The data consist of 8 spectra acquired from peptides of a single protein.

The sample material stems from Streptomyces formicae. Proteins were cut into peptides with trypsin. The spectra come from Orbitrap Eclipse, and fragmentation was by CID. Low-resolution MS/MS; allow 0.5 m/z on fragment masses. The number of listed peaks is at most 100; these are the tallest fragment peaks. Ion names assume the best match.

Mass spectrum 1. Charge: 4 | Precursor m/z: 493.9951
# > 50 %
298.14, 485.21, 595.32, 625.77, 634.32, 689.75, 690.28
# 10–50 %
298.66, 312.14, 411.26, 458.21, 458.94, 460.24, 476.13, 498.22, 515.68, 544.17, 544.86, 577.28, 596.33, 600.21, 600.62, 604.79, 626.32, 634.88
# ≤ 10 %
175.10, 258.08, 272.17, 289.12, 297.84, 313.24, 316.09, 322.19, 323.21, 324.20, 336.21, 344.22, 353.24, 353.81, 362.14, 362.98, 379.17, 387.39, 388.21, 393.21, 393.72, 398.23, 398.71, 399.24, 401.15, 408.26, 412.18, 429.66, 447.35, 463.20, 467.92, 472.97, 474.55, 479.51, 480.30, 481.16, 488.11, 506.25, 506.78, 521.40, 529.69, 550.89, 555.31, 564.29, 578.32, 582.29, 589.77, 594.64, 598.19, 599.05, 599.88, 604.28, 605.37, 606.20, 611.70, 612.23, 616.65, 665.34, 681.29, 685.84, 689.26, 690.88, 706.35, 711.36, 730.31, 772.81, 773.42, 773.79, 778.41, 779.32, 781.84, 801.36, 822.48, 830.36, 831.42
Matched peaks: y1 (175.10) | y2 (312.14) | y3 (411.26) | y4 (498.22) | y5 (595.32) | y5²⁺ (298.14) | b4 (778.41) | b5²⁺ (458.21) | b6²⁺ (515.68) | b7²⁺ (544.17) | b8²⁺ (625.77) | b9²⁺ (689.75) | b13³⁺ (600.62) | y5-H2O (577.28) | y3 13C (412.18) | y5 13C (596.33) | b4 13C (779.32)
Sequences that fit: {"[TMTpro]-WSAEHDGYQPSVHR": "99%"}

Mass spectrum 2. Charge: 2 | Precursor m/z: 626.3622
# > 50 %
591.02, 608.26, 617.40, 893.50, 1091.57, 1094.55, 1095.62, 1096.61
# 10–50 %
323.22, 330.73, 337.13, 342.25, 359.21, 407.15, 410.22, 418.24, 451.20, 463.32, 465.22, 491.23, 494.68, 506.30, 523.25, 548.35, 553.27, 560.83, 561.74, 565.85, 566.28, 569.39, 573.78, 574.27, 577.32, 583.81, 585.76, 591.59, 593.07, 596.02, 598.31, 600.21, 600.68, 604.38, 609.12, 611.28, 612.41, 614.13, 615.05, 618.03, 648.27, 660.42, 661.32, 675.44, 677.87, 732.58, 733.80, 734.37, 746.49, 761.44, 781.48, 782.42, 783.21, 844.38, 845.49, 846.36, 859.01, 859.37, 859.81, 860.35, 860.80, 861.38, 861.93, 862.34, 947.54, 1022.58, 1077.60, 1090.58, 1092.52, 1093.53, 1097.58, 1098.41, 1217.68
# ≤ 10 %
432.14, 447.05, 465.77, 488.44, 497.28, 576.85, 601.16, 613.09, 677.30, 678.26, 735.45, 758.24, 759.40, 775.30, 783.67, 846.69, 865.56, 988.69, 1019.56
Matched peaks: y3 (359.21) | y4 (506.30) | y5 (577.32) | y6 (648.27) | y7 (761.44) | b1 (491.23) | b2 (604.38) | b3 (675.44) | b4 (746.49) | b5 (893.50) | b7 (1077.60) | a1 (463.32) | prec-H2O²⁺ (617.40)
Sequences that fit: {"[TMTpro]-WLAAFPSR": "99%"}

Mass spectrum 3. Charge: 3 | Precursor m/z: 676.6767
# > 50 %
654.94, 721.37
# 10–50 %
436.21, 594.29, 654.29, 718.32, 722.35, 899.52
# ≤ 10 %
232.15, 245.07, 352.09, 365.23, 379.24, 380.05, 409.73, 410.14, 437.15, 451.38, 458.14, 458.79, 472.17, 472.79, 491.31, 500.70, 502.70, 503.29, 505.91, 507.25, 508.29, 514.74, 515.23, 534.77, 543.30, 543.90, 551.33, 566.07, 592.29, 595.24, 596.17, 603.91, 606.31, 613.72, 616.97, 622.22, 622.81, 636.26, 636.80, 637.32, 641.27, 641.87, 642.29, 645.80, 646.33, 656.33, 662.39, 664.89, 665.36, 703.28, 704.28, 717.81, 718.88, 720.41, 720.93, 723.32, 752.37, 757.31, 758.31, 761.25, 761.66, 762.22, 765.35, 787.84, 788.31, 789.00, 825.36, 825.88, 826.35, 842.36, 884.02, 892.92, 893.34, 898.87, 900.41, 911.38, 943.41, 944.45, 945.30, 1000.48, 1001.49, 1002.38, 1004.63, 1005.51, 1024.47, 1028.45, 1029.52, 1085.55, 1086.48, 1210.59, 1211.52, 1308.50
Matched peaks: y2 (232.15) | y3 (379.24) | y4 (436.21) | y5 (507.25) | y6 (594.29) | y7 (757.31) | y8 (943.41) | y9 (1000.48) | y9²⁺ (500.70) | y11 (1210.59) | y12²⁺ (654.29) | b4 (721.37) | b7 (1028.45) | b8 (1085.55) | b8²⁺ (543.30) | b9²⁺ (636.26) | b10²⁺ (718.32) | b12-H2O²⁺ or b12-NH3²⁺ (788.31) | b4 13C (722.35) | b8 13C (1086.48)
Sequences that fit: {"[TMTpro]-GETEPPLGWYSAGFGR": "99%"}

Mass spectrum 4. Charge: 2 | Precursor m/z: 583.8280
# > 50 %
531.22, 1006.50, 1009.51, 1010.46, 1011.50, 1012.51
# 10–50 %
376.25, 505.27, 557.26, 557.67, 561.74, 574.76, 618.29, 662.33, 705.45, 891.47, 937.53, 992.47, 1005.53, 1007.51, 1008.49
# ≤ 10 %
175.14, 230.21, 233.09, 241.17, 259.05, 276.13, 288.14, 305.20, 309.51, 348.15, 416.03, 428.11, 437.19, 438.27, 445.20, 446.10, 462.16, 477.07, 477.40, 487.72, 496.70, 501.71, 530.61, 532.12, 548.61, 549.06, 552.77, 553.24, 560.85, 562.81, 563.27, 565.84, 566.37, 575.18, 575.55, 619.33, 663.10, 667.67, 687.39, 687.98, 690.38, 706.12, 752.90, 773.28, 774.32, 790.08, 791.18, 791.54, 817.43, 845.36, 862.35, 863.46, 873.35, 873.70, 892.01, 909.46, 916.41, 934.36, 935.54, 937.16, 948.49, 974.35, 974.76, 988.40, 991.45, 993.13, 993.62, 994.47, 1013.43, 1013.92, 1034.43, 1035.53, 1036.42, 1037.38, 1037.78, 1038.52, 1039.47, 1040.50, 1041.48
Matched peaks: y1 (175.14) | y2 (276.13) | y3 (462.16) | y5 (662.33) | b1 (376.25) | b2 (505.27) | b3 (618.29) | b4 (705.45) | b5 (891.47) | b6 (992.47) | y2-NH3 (259.05) | y3-NH3 (445.20) | b4-H2O (687.39) | a1 (348.15) | a5 (863.46) | prec-H2O²⁺ (574.76) | y3-NH3 13C (446.10) | b3 13C (619.33)
Sequences that fit: {"[TMTpro]-AELSWTR": "99%"}

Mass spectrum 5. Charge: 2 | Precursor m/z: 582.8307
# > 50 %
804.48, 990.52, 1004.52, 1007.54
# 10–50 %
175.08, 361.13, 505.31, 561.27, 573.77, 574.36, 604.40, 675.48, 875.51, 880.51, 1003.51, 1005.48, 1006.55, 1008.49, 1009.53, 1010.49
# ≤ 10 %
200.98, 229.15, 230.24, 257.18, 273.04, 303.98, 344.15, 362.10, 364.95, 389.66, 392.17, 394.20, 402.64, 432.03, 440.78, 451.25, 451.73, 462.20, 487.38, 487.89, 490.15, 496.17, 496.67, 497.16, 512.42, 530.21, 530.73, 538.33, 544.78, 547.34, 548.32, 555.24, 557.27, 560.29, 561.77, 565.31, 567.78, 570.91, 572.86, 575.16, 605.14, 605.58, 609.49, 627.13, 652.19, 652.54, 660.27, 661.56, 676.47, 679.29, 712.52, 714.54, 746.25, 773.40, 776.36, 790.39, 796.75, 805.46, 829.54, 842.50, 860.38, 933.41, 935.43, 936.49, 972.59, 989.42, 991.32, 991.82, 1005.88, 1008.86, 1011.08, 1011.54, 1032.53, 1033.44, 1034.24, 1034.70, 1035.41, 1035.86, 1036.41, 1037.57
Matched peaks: y1 (175.08) | y3 (361.13) | y5 (561.27) | y6 (660.27) | y7 (773.40) | b1 (392.17) | b2 (505.31) | b3 (604.40) | b4 (675.48) | b5 (804.48) | b6 (875.51) | b7 (990.52) | y3-NH3 (344.15) | b2-H2O (487.38) | prec-H2O²⁺ (573.77) | y3 13C (362.10) | b4 13C (676.47) | b5 13C (805.46)
Sequences that fit: {"[TMTpro]-SLVAEADR": "99%"}

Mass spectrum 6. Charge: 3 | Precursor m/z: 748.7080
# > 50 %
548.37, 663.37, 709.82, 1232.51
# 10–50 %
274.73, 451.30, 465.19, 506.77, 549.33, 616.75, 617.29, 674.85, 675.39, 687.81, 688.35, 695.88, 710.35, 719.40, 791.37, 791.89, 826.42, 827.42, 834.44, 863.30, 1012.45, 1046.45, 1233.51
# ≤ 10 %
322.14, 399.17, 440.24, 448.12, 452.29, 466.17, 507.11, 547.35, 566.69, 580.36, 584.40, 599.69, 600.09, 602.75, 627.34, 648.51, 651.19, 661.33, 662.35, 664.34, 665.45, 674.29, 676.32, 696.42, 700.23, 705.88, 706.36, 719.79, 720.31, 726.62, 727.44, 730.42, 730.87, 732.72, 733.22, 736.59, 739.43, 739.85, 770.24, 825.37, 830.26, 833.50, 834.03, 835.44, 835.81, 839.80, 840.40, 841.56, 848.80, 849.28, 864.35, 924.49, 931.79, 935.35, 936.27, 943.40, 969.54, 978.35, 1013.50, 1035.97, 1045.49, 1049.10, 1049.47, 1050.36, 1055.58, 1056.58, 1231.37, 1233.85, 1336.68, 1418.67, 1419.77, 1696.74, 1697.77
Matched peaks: y1 (451.30) | y2 (548.37) | y2²⁺ (274.73) | y3 (663.37) | y4 (826.42) | y5 (1012.45) | y5²⁺ (506.77) | y6²⁺ (599.69) | y8²⁺ (705.88) | b4 (719.40) | b5 (834.44) | b7 (1046.45) | b8 (1232.51) | b8²⁺ (616.75) | b9 (1418.67) | b9²⁺ (709.82) | b10²⁺ (791.37) | b11 (1696.74) | b11²⁺ (848.80) | b11-H2O²⁺ (839.80) | y1 13C (452.29) | y2 13C (549.33) | y3 13C (664.34) | y4 13C (827.42) | b5 13C (835.44) | y5 13C (1013.50) | b8 13C (1233.51) | b11 13C (1697.77)
Sequences that fit: {"[TMTpro]-DDLADPDWWYDPK[TMTpro]": "99%"}

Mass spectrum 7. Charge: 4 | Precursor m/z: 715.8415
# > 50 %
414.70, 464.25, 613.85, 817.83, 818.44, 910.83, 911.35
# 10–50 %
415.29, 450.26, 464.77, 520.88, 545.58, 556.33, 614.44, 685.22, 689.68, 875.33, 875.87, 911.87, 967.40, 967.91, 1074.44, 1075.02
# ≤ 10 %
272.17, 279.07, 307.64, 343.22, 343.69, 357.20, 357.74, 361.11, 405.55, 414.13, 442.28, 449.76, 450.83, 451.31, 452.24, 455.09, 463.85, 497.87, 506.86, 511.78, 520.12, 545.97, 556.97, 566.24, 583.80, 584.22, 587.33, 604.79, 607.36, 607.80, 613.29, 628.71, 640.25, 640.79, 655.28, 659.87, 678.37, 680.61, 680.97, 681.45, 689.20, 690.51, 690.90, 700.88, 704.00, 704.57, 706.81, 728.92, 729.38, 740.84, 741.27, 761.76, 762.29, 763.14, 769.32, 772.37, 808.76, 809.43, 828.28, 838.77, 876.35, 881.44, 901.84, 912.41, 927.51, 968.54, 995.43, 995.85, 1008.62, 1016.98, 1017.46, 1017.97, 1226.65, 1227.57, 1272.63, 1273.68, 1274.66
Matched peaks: y2 (361.11) | y4 (587.33) | y6 (772.37) | y12²⁺ (769.32) | y13²⁺ (817.83) | y13³⁺ (545.58) | y14²⁺ (875.33) | y15²⁺ (910.83) | y16²⁺ (967.40) | y17²⁺ (1016.98) | y18²⁺ (1074.44) | b1 (442.28) | b3 (614.44) | b5²⁺ (414.70) | b6 (927.51) | b6²⁺ (464.25) | b7²⁺ (520.88) | b8²⁺ (556.33) | b9 (1226.65) | b9²⁺ (613.85) | y2-H2O (343.22) | b9 13C (1227.57)
Sequences that fit: {"[TMTpro]-HDGVDVLADPGTFC[Carbamidomethyl]YHGQPEWR": "99%"}

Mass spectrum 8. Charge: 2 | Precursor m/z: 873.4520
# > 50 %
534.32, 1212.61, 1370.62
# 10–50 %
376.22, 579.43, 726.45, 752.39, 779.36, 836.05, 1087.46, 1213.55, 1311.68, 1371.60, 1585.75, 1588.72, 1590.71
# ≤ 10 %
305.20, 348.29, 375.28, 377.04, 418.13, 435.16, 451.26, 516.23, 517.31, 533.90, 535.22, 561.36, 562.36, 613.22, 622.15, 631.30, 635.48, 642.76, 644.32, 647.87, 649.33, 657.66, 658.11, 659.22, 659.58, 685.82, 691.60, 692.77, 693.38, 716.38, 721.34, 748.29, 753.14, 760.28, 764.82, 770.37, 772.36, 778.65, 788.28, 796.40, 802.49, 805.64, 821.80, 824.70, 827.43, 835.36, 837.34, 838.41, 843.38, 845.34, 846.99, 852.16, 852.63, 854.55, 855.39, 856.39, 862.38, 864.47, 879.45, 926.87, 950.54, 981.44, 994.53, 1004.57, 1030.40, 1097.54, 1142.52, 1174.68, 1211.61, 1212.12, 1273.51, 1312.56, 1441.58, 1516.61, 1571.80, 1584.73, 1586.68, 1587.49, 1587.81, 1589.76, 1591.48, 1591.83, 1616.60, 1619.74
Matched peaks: y3 (435.16) | y4 (534.32) | y5 (649.33) | y6 (796.40) | y8 (1030.40) | y9 (1087.46) | y10 (1273.51) | y11 (1370.62) | y11²⁺ (685.82) | b1 (376.22) | b3 (659.22) | b4 (716.38) | b5 (879.45) | b6 (950.54) | b7 (1097.54) | b8 (1212.61) | b9 (1311.68) | b11 (1571.80) | y3-NH3 (418.13) | y4-NH3 (517.31) | y6-NH3 (779.36) | a1 (348.29) | prec-H2O²⁺ (864.47) | b1 13C (377.04) | y4 13C (535.22) | b8 13C (1213.55) | b9 13C (1312.56) | y11 13C (1371.60)
Sequences that fit: {"[TMTpro]-APWGYAFDVPYR": "99%"}

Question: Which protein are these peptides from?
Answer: Uncharacterized protein (KY5_0160c, A0A291Q100).

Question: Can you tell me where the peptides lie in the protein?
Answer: SLVAEADR (65-72), DDLADPDWWYDPK (86-98), APWGYAFDVPYR (103-114), WLAAFPSR (218-225), HDGVDVLADPGTFCYHGQPEWR (453-474), WSAEHDGYQPSVHR (526-539), AELSWTR (583-589), GETEPPLGWYSAGFGR (611-626).

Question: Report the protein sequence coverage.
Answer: 15% of the sequence (100 out of 653 residues).